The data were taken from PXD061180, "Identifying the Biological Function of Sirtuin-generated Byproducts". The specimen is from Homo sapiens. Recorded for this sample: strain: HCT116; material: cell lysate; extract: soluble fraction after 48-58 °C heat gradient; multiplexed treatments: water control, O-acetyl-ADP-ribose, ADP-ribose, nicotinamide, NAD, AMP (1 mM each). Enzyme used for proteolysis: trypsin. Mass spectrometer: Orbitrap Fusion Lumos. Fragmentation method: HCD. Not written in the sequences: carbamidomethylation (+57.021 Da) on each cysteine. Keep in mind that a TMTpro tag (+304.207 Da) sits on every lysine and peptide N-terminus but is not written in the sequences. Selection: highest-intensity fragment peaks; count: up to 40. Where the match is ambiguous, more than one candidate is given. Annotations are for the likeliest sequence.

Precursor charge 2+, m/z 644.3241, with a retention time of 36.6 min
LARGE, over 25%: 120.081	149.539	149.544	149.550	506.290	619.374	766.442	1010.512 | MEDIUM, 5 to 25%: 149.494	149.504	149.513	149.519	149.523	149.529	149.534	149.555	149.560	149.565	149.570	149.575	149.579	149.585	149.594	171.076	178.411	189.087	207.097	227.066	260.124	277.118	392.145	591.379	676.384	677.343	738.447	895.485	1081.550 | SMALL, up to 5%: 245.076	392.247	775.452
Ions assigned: y2 (207.097); b1 (392.247); b2 (506.290); b3 (619.374); b4 (766.442); b5 (895.485); b6 (1010.512); b7 (1081.550); y2-H2O (189.087); y3-H2O (260.124); a3 (591.379); a4 (738.447); int. ED-H2O (227.066); int. ED (245.076); int. FE (277.118); int. FED (392.145); imm(F) (120.081)
Putative peptide: SNLFEDATS (confidence 99%)
PTMs: only the fixed ones; Theoretical neutral mass: 1286.6315 Da; Precursor error: +1.7 ppm; Bond coverage: 7 of 8; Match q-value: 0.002; Protein: UV excision repair protein RAD23 homolog B (RAD23B, P54727); Neutral mass: 1286.634 Da; Termini: one end was not made by the enzyme; Order not shown by the fragments: T8-S9